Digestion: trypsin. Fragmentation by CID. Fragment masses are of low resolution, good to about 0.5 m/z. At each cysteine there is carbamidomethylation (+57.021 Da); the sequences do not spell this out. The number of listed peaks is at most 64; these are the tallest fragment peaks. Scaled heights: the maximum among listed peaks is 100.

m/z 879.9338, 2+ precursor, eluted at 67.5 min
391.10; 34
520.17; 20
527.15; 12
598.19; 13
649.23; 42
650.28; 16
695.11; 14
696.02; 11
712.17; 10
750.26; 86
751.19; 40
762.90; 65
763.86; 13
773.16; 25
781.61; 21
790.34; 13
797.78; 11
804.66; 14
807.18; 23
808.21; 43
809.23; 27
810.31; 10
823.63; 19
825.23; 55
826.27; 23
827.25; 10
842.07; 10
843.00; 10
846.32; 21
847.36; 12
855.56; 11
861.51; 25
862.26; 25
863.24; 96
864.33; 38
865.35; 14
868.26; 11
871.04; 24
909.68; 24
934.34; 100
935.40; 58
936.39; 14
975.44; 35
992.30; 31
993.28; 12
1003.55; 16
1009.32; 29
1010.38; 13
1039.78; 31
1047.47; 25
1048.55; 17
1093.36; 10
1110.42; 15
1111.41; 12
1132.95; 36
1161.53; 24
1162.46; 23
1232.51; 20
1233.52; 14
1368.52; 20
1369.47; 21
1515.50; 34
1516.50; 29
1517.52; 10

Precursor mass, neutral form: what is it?
The expression (m/z − 1.00728) × 2 evaluates to 1757.853 Da.

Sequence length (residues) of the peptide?
Its length is 15 residues.

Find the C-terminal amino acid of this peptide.
Lysine, i.e. K.

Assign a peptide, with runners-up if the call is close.
* SFYEANLALTEEFPK [99%]

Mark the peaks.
{"y_3": 391.10, "y_4": 520.17, "b_4": 527.15, "b_5": 598.19, "y_5": 649.23, "y_5 isotope": 650.28, "b_6-NH3": 695.11, "b_6": 712.17, "y_6": 750.26, "y_6 isotope": 751.19, "y_13^2": 762.90, "b_7-H2O": 807.18, "b_7-NH3": 808.21, "b_7-NH3 isotope": 809.23, "b_7": 825.23, "b_7 isotope": 826.27, "y_7-NH3": 846.32, "y_7-NH3 isotope": 847.36, "y_7": 863.24, "y_7 isotope": 864.33, "a_8": 868.26, "p-H2O^2": 871.04, "y_8": 934.34, "y_8 isotope": 935.40, "b_9-NH3": 992.30, "b_9-NH3 isotope": 993.28, "b_9": 1009.32, "b_9 isotope": 1010.38, "y_9": 1047.47, "y_9 isotope": 1048.55, "b_10-NH3": 1093.36, "b_10": 1110.42, "b_10 isotope": 1111.41, "y_10": 1161.53, "y_11": 1232.51, "y_11 isotope": 1233.52, "b_12": 1368.52, "b_12 isotope": 1369.47, "b_13": 1515.50, "b_13 isotope": 1516.50}

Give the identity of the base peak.
The ion at m/z 934.34 is y_8, corresponding to the last 8 residues (ALTEEFPK), charge 1+.

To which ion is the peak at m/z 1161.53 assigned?
m/z 1161.53 is assigned as y_10, that is, the last 10 residues (NLALTEEFPK), charge 1+.

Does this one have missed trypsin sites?
Zero.